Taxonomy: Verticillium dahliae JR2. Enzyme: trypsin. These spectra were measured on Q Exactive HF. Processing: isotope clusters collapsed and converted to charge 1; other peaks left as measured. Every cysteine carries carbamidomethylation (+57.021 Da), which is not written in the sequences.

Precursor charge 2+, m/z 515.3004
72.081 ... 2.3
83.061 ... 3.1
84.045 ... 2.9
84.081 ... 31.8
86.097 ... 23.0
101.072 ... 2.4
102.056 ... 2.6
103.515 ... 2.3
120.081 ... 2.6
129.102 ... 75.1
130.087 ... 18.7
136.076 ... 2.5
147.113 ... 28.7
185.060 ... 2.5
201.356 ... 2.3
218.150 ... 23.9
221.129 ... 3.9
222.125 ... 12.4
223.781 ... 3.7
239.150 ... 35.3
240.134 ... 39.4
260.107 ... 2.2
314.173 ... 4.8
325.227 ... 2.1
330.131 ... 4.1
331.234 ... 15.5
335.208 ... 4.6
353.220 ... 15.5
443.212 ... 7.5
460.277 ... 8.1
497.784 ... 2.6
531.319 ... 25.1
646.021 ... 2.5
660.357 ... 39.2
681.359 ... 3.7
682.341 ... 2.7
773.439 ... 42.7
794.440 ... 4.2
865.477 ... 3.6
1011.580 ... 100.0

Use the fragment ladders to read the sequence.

For precursor m/z 515.3004 and charge 2+: neutral mass 1028.586 Da.

Here is the y series, read from the C-terminus and starting from water plus a proton (19.018):
y1 147.113: +128.095 = K
y2 218.150: +71.037 = A
y3 331.234: +113.084 = L/I
y4 460.277: +129.043 = E
y5 531.319: +71.042 = A
y6 660.357: +129.038 = E
y7 773.439: +113.082 = L/I
Interval from the last y ion to the full peptide (MH+): 256.15 = a gap, perhaps K + Q

Putting the steps together: <256.15>LEAELAK. This is not a full sequence. L = Leu or Ile.

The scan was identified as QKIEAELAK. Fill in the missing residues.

256.15: QK, 256.154 by calculation
Calculated mass 1028.587 Da; observed 1028.586 Da.

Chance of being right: 99%
Identified fragments: y1+ 147.113; y2+ 218.150; y3+ 331.234; y4+ 460.277; y5+ 531.319; y6+ 660.357; y7+ 773.439; y1-H2O+ 129.102; y1-NH3+ 130.087; b2-H2O+ 239.150; b2-NH3+ 240.134; b3-NH3+ 353.220; b6-H2O+ 681.359; b6-NH3+ 682.341; b7-H2O+ 794.440; b8-H2O+ 865.477; a1+ 101.072; IEA internal 314.173; EAE internal 330.131; IEAE internal 443.212; E-H2O immonium 84.045; K-NH3 immonium 84.081; L/I immonium 86.097; E immonium 102.056